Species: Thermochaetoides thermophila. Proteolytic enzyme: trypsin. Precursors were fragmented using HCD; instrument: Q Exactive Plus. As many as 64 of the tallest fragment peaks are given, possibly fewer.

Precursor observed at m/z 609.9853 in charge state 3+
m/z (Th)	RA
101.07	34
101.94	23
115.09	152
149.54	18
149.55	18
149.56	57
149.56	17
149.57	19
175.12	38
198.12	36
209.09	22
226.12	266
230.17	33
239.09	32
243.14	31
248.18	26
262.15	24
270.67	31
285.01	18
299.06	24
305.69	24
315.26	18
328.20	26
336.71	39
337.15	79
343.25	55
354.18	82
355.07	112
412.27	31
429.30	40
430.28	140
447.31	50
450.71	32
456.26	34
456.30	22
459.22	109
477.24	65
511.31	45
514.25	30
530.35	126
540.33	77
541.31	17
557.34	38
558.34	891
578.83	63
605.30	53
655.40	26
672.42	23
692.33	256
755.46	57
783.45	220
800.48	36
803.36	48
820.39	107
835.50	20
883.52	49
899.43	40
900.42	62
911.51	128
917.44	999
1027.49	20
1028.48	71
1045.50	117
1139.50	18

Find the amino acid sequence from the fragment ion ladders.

The precursor at m/z 609.9853, charge 3+, has a neutral mass of 1826.934 Da.

Starting from water plus a proton (19.018), the y series reads from the C-terminus:
y1 175.12: +156.10 = R
y2 262.15: +87.03 = S
y4 477.24: +215.09 = perhaps N + T, or Q + S (order unknown)
y5 605.30: +128.06 = Q
y6 692.33: +87.03 = S
y7 820.39: +128.06 = Q
y8 917.44: +97.05 = P
y9 1045.50: +128.06 = Q
From the final y ion to the full peptide (MH+): 782.44 = residues left unassigned

Beginning at a proton (1.007), read the b ions from the N-terminus:
b1 343.25: +342.24 = L/I with the terminal +229.16
b2 430.28: +87.03 = S
b3 558.34: +128.06 = Q
b4 655.40: +97.06 = P
b5 783.45: +128.05 = Q
b6 911.51: +128.06 = Q

From these steps alone: (+229.16)-LSQPQQPQSQ[215.09]SR. Mass does not tell L from I, so L stands for either.

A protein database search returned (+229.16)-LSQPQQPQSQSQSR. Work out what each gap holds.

Gap 215.09 -> SQ (215.091)
Total: 1826.944 Da calculated, 1826.934 Da from the precursor.

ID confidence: 99%
What each peak is:
ion	m/z
imm. Q	101.07
y1	175.12
QP-CO internal	198.12
QP internal	226.12
cleaved tag	230.17
y2	262.15
a1	315.26
b1	343.25
QPQ internal	354.18
b2-H2O	412.27
b2	430.28
y8-NH3^2	450.71
y8^2	459.22
y4	477.24
y9-H2O^2	514.25
a3	530.35
b3-H2O	540.33
b3-NH3	541.31
b3	558.34
y5	605.30
b4	655.40
y6	692.33
a5	755.46
b5	783.45
y7-NH3	803.36
y7	820.39
a6	883.52
y8-H2O	899.43
y8-NH3	900.42
b6	911.51
y8	917.44
y9-H2O	1027.49
y9-NH3	1028.48
y9	1045.50